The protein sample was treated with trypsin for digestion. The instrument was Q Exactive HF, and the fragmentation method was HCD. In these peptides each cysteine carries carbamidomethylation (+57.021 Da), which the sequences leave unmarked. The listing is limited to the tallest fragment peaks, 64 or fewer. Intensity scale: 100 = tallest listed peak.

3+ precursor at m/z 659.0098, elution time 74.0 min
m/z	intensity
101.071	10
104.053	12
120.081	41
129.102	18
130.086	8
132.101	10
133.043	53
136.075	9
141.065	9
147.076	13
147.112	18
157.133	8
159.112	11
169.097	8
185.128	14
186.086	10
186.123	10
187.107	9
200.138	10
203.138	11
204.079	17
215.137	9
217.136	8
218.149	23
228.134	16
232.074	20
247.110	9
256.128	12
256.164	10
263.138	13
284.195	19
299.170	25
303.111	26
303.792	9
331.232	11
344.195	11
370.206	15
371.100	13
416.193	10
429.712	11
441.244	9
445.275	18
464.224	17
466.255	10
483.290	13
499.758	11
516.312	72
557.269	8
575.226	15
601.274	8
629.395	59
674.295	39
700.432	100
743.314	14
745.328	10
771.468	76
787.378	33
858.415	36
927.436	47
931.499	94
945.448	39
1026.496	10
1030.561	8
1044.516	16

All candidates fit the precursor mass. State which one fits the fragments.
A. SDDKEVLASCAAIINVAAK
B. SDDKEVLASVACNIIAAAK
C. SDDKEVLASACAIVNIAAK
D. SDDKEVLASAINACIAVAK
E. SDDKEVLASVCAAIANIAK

E, i.e. SDDKEVLASVCAAIANIAK. b and y ions that find a matching peak: 9 for A, 13 for B, 10 for C, 10 for D and 18 for E.

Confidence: 99%
Peaks accounted for: [(147.112, "y1"), (218.149, "y2"), (331.232, "y3"), (445.275, "y4"), (516.312, "y5"), (629.395, "y6"), (700.432, "y7"), (771.468, "y8"), (931.499, "y9"), (466.255, "y9++"), (1030.561, "y10"), (575.226, "b5"), (674.295, "b6"), (787.378, "b7"), (858.415, "b8"), (429.712, "b8++"), (945.448, "b9"), (1044.516, "b10"), (129.102, "y1-H2O"), (130.086, "y1-NH3"), (200.138, "y2-H2O"), (927.436, "b9-H2O"), (464.224, "b9-H2O++"), (1026.496, "b10-H2O"), (157.133, "internal LA-CO"), (159.112, "internal SV-CO"), (169.097, "internal SV-H2O"), (185.128, "internal LA"), (186.086, "internal AN"), (187.107, "internal SV"), (204.079, "internal CA-CO"), (228.134, "internal NI"), (232.074, "internal CA"), (256.164, "internal AAI"), (284.195, "internal VLA"), (299.170, "internal IAN"), (303.111, "internal CAA"), (370.206, "internal AIAN"), (416.193, "internal CAAI"), (133.043, "immonium C(cam)")]